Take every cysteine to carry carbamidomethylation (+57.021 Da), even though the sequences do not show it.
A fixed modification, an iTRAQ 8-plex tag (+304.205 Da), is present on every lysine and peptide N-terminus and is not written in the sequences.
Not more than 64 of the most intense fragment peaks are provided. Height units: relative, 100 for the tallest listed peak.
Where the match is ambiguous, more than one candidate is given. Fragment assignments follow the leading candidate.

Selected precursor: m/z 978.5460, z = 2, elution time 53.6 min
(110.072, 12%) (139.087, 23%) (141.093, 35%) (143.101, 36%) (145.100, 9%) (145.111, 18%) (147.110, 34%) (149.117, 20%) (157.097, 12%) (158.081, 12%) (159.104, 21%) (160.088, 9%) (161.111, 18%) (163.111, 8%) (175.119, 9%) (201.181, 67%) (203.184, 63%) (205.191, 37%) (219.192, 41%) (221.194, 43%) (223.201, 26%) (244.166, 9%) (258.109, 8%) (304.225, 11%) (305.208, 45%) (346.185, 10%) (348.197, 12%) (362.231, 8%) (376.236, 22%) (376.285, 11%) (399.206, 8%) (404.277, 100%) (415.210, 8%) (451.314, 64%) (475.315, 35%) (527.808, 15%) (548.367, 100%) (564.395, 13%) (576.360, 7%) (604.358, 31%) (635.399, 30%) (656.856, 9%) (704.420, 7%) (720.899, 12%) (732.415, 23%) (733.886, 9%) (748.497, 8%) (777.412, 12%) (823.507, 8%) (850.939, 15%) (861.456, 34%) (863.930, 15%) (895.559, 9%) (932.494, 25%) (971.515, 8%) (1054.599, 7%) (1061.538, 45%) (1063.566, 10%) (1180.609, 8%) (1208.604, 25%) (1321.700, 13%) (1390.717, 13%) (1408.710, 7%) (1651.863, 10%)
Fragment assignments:
451.314,y1
548.367,y2
635.399,y3
895.559,y5
404.277,b1
475.315,b2
604.358,b3
732.415,b4
861.456,b5
932.494,b6
1061.538,b7
1208.604,b8
1321.700,b9
1408.710,b10
1390.717,b10-H2O
376.285,a1
576.360,a3
704.420,a4
1180.609,a8
258.109,EQ internal
Candidate peptides:
1. VAEQEAEFLSPK	0.99
PTMs: only the fixed ones | Elemental formula: C74[13C]14H142N20[15N]2O27 | Error: -2.6 ppm | Intensity explained: 42% | Bond coverage: 11 of 11 | Residues the ladder does not order: none

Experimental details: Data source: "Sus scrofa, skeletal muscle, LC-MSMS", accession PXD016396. Source organism: Sus scrofa domesticus. Experimental condition: run type: fraction series; strain: Duroc x Landrace x Large White crossbred; material: longissimus dorsi skeletal muscle; multiplexed diets: control (1.31% lysine), lysine deficiency (0.83% lysine), lysine rescue, pooled reference; fraction: 8. Protein digestion was performed with trypsin. Acquired on Orbitrap Fusion with HCD.